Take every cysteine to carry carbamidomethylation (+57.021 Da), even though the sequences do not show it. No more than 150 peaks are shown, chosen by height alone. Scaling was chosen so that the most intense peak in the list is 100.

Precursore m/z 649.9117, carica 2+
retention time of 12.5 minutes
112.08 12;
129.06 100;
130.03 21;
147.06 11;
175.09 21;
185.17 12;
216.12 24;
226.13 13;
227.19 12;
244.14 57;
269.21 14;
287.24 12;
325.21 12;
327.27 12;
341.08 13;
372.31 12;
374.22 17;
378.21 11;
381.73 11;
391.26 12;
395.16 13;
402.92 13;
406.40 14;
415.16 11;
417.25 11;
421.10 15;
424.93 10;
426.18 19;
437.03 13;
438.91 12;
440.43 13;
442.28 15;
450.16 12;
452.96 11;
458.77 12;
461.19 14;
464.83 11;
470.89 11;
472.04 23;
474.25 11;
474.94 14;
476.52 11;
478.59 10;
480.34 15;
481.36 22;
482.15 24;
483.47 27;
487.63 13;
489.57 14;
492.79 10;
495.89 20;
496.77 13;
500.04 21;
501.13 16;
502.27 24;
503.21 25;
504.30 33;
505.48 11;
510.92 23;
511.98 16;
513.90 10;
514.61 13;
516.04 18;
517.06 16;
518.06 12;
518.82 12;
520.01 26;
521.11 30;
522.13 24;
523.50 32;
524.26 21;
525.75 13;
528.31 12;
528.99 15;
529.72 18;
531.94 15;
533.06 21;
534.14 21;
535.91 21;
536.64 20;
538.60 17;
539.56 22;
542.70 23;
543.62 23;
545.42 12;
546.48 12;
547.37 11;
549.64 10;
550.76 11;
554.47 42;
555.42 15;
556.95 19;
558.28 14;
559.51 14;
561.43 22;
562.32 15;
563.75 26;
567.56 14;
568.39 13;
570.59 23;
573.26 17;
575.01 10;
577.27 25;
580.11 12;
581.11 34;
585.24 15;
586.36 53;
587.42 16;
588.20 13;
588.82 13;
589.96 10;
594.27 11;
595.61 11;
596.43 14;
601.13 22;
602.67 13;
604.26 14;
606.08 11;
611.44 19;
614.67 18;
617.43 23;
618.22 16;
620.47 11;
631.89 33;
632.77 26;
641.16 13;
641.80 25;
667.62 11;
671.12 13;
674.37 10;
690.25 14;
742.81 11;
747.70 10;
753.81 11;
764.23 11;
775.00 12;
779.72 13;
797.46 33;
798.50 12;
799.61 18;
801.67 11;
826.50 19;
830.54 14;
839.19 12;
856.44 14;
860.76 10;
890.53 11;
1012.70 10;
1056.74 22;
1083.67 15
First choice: SKASKPKVTKPK, probability 98%
PTMs: none
Molecular formula: C58H107N17O16
Bond coverage: 8 of 11
Order taken from the database: S1-K2, P6-V8
Fragment assignments: {"147.06": "y1", "244.14": "y2", "372.31": "y3", "797.46": "y7", "1012.70": "y9", "1083.67": "y10", "216.12": "b2", "287.24": "b3", "374.22": "b4", "502.27": "b5", "826.50": "b8", "129.06": "y1-H2O", "269.21": "b3-H2O", "474.25": "a5", "641.16": "precursor-H2O++", "798.50": "y7 iso1"}

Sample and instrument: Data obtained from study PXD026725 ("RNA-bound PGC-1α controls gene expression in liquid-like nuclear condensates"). The sample was obtained from Mus musculus. The sample was digested using trypsin. MS2 resolution: low (0.5 m/z tolerance).